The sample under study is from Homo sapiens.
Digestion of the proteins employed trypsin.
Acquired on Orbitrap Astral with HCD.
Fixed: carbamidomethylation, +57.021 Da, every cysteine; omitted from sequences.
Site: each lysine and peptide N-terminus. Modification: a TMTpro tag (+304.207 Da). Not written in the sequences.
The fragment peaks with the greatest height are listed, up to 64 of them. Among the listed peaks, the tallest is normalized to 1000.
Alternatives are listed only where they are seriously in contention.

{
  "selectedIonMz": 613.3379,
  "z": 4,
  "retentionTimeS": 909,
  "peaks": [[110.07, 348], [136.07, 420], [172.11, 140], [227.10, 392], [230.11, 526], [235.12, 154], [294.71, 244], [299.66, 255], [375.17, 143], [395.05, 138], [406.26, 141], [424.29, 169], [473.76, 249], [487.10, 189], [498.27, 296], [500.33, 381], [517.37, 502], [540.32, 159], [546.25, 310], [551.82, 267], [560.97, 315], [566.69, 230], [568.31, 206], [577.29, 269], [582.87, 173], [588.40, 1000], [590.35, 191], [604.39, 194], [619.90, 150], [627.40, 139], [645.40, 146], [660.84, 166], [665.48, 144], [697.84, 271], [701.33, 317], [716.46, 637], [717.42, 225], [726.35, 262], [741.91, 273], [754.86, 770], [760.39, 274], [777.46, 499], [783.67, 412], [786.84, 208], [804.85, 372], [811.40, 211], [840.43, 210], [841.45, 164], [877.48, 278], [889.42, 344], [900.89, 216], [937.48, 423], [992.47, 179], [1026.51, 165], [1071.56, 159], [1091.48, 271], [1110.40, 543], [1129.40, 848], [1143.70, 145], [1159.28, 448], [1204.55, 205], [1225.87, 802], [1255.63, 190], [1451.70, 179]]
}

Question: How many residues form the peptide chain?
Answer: Residue count: 19.

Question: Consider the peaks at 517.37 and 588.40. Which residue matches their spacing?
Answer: The gap equals 71.03 and corresponds to alanine (A), which has a residue mass of 71.04.

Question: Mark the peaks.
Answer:
110.07,immonium H
230.11,y2
473.76,y8 2+
517.37,b2
588.40,b3
660.84,y11 2+
716.46,b4
726.35,y12 2+
754.86,y13 2+
811.40,y14 2+
1204.55,y10-NH3
1451.70,y12

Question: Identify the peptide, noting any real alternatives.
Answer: VLAQLLGMVCDVRPQVHPN, confident, 99%